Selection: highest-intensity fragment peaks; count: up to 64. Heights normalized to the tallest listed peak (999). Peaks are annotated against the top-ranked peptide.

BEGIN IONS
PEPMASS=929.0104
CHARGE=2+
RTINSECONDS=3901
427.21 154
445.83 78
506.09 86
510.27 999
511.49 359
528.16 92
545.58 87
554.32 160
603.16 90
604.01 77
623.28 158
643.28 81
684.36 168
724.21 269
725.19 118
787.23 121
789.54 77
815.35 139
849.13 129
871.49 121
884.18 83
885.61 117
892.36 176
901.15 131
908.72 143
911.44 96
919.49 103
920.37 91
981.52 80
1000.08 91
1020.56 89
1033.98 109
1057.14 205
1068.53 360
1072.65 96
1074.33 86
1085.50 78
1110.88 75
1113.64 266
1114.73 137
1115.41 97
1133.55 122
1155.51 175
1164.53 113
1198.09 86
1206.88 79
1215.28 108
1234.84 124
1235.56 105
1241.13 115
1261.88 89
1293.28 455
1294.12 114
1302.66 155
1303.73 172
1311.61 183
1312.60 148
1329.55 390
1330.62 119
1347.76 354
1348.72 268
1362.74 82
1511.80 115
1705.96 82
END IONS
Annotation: y4 = 510.27, y5 = 623.28, y9 = 981.52, y10 = 1068.53, y11 = 1155.51, y12 = 1302.66, b4 = 427.21, b7 = 789.54, b10 = 1020.56, b11 = 1133.55, b13 = 1347.76, b6-H2O = 684.36, b13-H2O = 1329.55, b13 isotope = 1348.72
Proposed peptides: {"ELLAQFSSGSLTLPM[Oxidation]LK[Label:13C(6)]": "70%", "ELLAQFSSGSLTLP[Oxidation]MLK[Label:13C(6)]": "25%"}
The fragments leave the site open.
Taxon: Mus musculus

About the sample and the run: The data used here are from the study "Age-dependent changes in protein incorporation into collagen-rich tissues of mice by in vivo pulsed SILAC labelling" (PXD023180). Origin (species): Mus musculus. Conditions of this sample: treatment: pulsed SILAC heavy lysine diet. Digestion of the proteins employed trypsin. Method used for fragmentation: CID. Fragment tolerance: 0.5 m/z.